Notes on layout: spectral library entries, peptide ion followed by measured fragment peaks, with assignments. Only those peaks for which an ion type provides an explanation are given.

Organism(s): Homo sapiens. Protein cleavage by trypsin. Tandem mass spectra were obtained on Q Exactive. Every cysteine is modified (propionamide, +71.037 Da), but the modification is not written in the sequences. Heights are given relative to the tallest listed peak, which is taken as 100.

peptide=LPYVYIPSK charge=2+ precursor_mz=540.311
(70.07 53) immonium P
(72.08 37) immonium V
(84.08 13) immonium K-17
(86.10 100) immonium L/I
(129.10 26) y1-18
(130.09 9) y1-17
(136.08 21) immonium Y
(147.11 13) y1
(183.15 9) a2
(211.14 7) b2
(233.13 15) internal-PY-28
(235.14 8) internal-YV-28
(261.12 11) internal-PY
(263.14 5) internal-YV
(331.20 29) y3
(360.19 5) internal-PYV
(374.21 2) b3
(426.20 3) internal-YVY
(444.28 3) y4
(523.26 2) internal-PYVY
(607.34 9) y5
(706.41 4) y6
(869.48 3) y7
(966.53 18) y8
Posterior probability: 0.99

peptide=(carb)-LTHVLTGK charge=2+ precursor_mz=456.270
(72.08 17) immonium V
(84.08 44) immonium K-17
(86.10 100) immonium L/I
(101.11 4) immonium K
(110.07 35) immonium H
(129.10 62) a1
(130.09 17) y1-17
(147.11 27) y1
(157.10 10) b1
(187.14 5) internal-LT-28
(197.13 2) internal-LT-18
(201.12 3) y4-17(2+)
(204.13 9) y2
(215.14 7) internal-LT
(239.11 6) internal-TH
(305.18 3) y3
(338.18 2) internal-THV
(395.20 6) b3
(418.27 8) y4
(451.27 2) internal-THVL
(494.27 3) b4
(517.34 11) y5
(654.39 26) y6
(755.44 13) y7
Posterior probability: 0.85